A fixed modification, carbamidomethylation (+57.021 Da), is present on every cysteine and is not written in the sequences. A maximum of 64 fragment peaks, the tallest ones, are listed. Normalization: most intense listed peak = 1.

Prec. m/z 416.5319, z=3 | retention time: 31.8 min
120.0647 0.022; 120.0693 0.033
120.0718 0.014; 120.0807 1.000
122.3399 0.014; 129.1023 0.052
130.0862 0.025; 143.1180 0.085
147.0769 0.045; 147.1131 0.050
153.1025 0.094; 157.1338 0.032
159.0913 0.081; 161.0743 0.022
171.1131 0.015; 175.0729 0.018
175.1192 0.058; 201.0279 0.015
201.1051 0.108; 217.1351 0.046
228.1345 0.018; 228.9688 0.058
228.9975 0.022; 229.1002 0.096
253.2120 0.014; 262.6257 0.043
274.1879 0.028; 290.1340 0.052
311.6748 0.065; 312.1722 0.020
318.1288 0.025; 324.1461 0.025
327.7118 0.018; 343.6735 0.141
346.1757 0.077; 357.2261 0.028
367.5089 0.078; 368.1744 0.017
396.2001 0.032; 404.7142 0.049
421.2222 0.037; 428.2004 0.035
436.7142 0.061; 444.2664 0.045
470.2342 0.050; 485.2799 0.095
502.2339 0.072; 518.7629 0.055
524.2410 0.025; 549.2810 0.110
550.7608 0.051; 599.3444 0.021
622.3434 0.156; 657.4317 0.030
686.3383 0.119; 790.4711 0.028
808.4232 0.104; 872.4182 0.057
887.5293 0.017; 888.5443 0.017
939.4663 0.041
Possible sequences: {"FPMWHQM[Oxidation]VR": "near certain"}
Chemical formula: C57H82N16O12S2
Theoretical neutral mass: 1246.5740 Da
Mass error: -0.1 ppm
Matched intensity: 74%
Cleavages seen: 8 of 8
Measured neutral mass: 1246.574 Da
Ions assigned: 120.0807 [imm. F] | 159.0913 [imm. W] | 175.1192 [y1] | 201.1051 [int(PM-CO)] | 217.1351 [a2] | 229.1002 [int(PM)] | 274.1879 [y2] | 290.1340 [int(MW-CO)] | 311.6748 [y5-CH4SO 2+] | 318.1288 [int(MW)] | 324.1461 [int(WH)] | 343.6735 [y5 2+] | 357.2261 [y3-CH4SO] | 367.5089 [y8 3+] | 404.7142 [y6-CH4SO 2+] | 421.2222 [y3] | 428.2004 [y6-NH3 2+] | 436.7142 [y6 2+] | 470.2342 [y7-CH4SO 2+] | 485.2799 [y4-CH4SO] | 502.2339 [y7 2+] | 518.7629 [y8-CH4SO 2+] | 549.2810 [y4] | 550.7608 [y8 2+] | 622.3434 [y5-CH4SO] | 686.3383 [y5] | 808.4232 [y6-CH4SO] | 872.4182 [y6] | 939.4663 [y7-CH4SO]

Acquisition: Sample details: organism: Metallosphaera javensis; material: whole cells; treatment: none (host monoculture). Digestion protease: trypsin. Precursors were fragmented using HCD; instrument: Orbitrap Exploris 480.